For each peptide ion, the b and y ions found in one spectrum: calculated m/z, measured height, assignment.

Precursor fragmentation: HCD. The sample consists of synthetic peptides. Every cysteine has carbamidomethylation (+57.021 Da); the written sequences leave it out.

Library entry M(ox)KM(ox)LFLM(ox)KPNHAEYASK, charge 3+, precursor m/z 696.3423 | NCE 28
147.113  52 y1
234.145  57 y2
276.138  82 b2
305.182  25 y3
423.173  37 b3
468.245  23 y4
508.743  53 y9(2+)
646.309  42 y11(2+)
668.325  29 y6
702.851  38 y12(2+)
776.385  74 y13(2+)
796.410  20 b6
832.927  75 y14(2+)
906.445  62 y15(2+)
970.957  17 b16(2+)
1016.480  100 y9
1144.575  23 y10

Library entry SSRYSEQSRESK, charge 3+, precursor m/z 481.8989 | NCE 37
147.113  54 y1
175.071  20 b2
234.145  48 y2
331.172  72 b3
494.236  32 b4
541.255  69 b9(2+)
581.268  85 b5
605.776  38 b10(2+)
606.321  81 y5
649.292  53 b11(2+)
678.829  32 y11(2+)
710.310  100 b6
734.379  52 y6
838.369  28 b7

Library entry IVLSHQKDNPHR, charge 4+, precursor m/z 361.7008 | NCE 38
175.119  100 y1
205.119  22 y3(2+)
213.160  22 b2
312.178  48 y2
344.509  17 y8(3+)
409.231  81 y3
516.260  14 y8(2+)
523.274  80 y4
638.300  43 y5
766.395  26 y6
894.454  48 y7

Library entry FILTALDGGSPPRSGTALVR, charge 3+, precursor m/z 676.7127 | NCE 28
175.119  5 y1
261.160  59 b2
374.244  12 b3
475.292  6 b4
527.312  15 y10(2+)
546.329  5 b5
570.828  3 y11(2+)
599.339  4 y12(2+)
627.849  43 y13(2+)
685.363  60 y14(2+)
741.905  61 y15(2+)
777.423  56 y16(2+)
827.947  85 y17(2+)
884.489  100 y18(2+)

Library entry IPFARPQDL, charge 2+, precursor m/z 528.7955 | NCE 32
132.102  7 y1
211.144  6 b2
247.129  2 y2
423.727  1 y7(2+)
463.248  3 b8(2+)
472.253  100 y8(2+)
585.351  1 b5
628.341  6 y5
699.378  44 y6
810.462  1 b7
846.447  74 y7
925.489  2 b8
943.500  38 y8

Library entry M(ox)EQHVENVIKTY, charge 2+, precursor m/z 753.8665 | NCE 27
182.081  4 y1
277.085  4 b2
283.129  23 y2
405.144  7 b3
411.224  53 y3
442.682  13 b7(2+)
492.216  16 b8(2+)
524.308  12 y4
542.203  11 b4
548.758  2 b9(2+)
551.798  1 y9(2+)
612.806  5 b10(2+)
615.828  4 y10(2+)
623.376  2 y5
641.271  17 b5
663.330  68 b11(2+)
680.349  2 y11(2+)
737.419  4 y6
770.314  11 b6
866.462  7 y7
884.357  22 b7
983.425  75 b8
1096.509  100 b9
1102.589  8 y9
1224.604  10 b10
1230.648  2 y10

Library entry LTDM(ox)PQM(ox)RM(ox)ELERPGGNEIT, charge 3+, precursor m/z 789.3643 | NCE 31
120.066  51 y1
215.139  42 b2
233.150  22 y2
330.166  39 b3
477.201  23 b4
503.228  2 b8(2+)
576.746  2 b9(2+)
641.267  6 b10(2+)
681.322  7 y12(2+)
687.331  5 y7
697.809  3 b11(2+)
759.372  5 y13(2+)
832.890  4 y14(2+)
840.381  3 b13(2+)
843.432  5 y8
888.908  4 b14(2+)
896.919  10 y15(2+)
945.446  50 y16(2+)
945.929  49 b16(2+)
972.474  9 y9
1002.950  12 b17(2+)
1018.964  11 y17(2+)
1067.472  100 b18(2+)
1076.477  19 y18(2+)
1085.559  4 y10
1124.014  9 b19(2+)
1127.001  9 y19(2+)
1214.601  3 y11